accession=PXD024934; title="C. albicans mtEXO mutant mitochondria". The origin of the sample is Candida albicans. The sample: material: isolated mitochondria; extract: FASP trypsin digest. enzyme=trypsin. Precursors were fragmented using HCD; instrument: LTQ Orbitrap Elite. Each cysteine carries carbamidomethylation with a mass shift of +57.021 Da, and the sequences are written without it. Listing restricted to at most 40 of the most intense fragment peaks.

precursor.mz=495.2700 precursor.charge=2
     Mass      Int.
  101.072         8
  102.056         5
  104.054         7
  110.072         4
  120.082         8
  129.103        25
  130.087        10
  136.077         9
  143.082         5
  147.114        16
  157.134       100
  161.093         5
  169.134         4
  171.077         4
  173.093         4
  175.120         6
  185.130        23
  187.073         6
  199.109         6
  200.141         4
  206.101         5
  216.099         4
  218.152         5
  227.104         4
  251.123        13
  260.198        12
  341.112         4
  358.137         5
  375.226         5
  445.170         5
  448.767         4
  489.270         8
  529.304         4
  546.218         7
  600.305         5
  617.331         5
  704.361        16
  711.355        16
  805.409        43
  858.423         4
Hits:
- AITSQNDLK, 99%
Elemental formula: C41H72N12O16
Monoisotopic mass: 988.5189 Da
Precursor mass error: +6.6 ppm
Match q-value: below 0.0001
Observed mass: 988.525 Da
Identified fragments:
101.072 → imm. Q
129.103 → y1-H2O
130.087 → y1-NH3
147.114 → y1
157.134 → a2
185.130 → b2
216.099 → internal SQ
260.198 → y2
358.137 → internal QND
375.226 → y3
445.170 → internal SQND
489.270 → y4
600.305 → y5-NH3
617.331 → y5
704.361 → y6
805.409 → y7